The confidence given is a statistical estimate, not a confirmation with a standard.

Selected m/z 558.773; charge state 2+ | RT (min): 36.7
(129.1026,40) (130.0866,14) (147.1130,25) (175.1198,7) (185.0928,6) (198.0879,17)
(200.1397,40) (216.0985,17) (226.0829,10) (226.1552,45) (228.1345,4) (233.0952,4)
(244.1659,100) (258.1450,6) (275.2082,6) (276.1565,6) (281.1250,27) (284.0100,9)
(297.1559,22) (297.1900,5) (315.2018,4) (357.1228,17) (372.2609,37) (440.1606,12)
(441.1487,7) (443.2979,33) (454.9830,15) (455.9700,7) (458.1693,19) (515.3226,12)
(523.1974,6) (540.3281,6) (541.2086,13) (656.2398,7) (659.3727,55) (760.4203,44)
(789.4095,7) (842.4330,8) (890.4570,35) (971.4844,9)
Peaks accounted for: {"147.1130": "y1 +K", "275.2082": "y2 +K", "372.2609": "y3 +P", "443.2979": "y4 +A", "659.3727": "y6 +TD", "760.4203": "y7 +T", "226.0829": "b2 +[Gln->pyro-Glu]-QN", "357.1228": "b3 +M", "458.1693": "b4 +T", "129.1026": "y1-18", "130.0866": "y1-17", "440.1606": "b4-18", "441.1487": "b4-17", "541.2086": "b5-18", "656.2398": "b6-18", "198.0879": "a2", "226.1552": "int(PK)", "233.0952": "int(MT)", "297.1900": "int(APK)"}
Best match: [Gln->pyro-Glu]-QNMTTDAPKK (prob. 0.99)
Mods: cyclisation to pyroglutamate on the N-terminus
Monoisotopic mass: 1115.5281 Da
Intensity explained: 54%
Source protein: PHD finger protein 3 (PHF3, Q92576)
Residues: 499-508
Protein's organism: Homo sapiens
Precursor neutral mass: 1115.531 Da
Residues the ladder does not order: Q1-N2, T5-D6

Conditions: Sample organism: Homo sapiens. Sample details: strain: HEK293T; material: cells; method: Q Exactive, data-dependent MS/MS. Digestion of the proteins employed trypsin. How were the ions fragmented? By HCD.